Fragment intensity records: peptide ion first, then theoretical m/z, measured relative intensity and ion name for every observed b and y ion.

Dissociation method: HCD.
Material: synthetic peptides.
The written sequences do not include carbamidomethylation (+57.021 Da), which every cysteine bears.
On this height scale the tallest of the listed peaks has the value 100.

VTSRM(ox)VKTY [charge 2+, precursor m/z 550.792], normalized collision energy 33
182.081 58 y1
201.123 30 b2
283.129 99 y2
411.224 43 y3
460.255 100 b8^2+
501.258 21 y8^2+
690.360 71 b6
818.455 83 b7
900.461 26 y7

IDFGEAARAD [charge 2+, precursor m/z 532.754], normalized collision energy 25
134.045 40 y1
205.082 12 y2
229.118 26 b2
376.187 19 b3
418.698 9 y8^2+
432.220 9 y4
476.212 25 y9^2+
503.257 40 y5
632.300 17 y6
689.321 95 y7
836.390 24 y8
951.417 100 y9

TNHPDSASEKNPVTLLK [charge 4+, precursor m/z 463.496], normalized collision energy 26
147.113 24 y1
187.144 7 y3^2+
216.098 2 b2
237.668 2 y4^2+
260.197 23 y2
283.122 4 b5^2+
335.729 14 y6^2+
353.157 21 b3
362.156 4 b7^2+
373.281 9 y3
392.750 2 y7^2+
394.511 1 b11^3+
426.862 4 b12^3+
456.797 3 y8^2+
474.329 100 y4
500.275 5 y14^3+
534.241 23 b10^2+
545.962 4 y15^3+
564.835 28 y10^2+
565.237 4 b5
573.397 3 y5
583.976 13 y16^3+
591.263 83 b11^2+
600.353 12 y11^2+
639.789 12 b12^2+
643.869 5 y12^2+
652.269 9 b6
670.450 28 y6
689.323 4 b13^2+
723.306 7 b7
749.909 7 y14^2+
784.493 8 y7
939.380 9 b9
1067.475 4 b10

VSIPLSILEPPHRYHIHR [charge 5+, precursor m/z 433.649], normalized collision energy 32
175.119 17 y1
187.108 3 b2
213.135 1 y3^2+
300.192 2 b3
312.178 4 y2
340.186 3 y7^3+
372.537 8 y8^3+
397.245 9 b4
404.888 31 y9^3+
425.262 2 y3
441.246 3 y6^2+
447.902 1 y10^3+
485.597 1 y11^3+
509.776 8 y7^2+
558.302 33 y8^2+
562.321 2 y4
606.828 100 y9^2+
671.350 13 y10^2+
725.384 3 y5
727.892 27 y11^2+
784.434 1 y12^2+
827.950 4 y13^2+
884.492 1 y14^2+
1115.597 1 y8

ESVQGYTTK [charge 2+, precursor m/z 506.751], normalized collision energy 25
147.113 6 y1
217.082 8 b2
248.160 9 y2
316.150 1 b3
349.179 7 y6^2+
349.208 14 y3
398.714 17 y7^2+
442.230 1 y8^2+
444.209 3 b4
512.271 8 y4
569.293 100 y5
697.352 50 y6
796.420 19 y7
883.452 5 y8

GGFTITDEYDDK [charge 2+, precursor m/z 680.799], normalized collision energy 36
115.050 3 b2
147.113 15 y1
262.119 13 b3
262.140 49 y2
363.166 30 b4
377.167 45 y3
476.250 2 b5
540.230 42 y4
669.273 34 y5
784.300 30 y6
885.347 100 y7
998.431 34 y8
1099.458 19 b10
1099.479 19 y9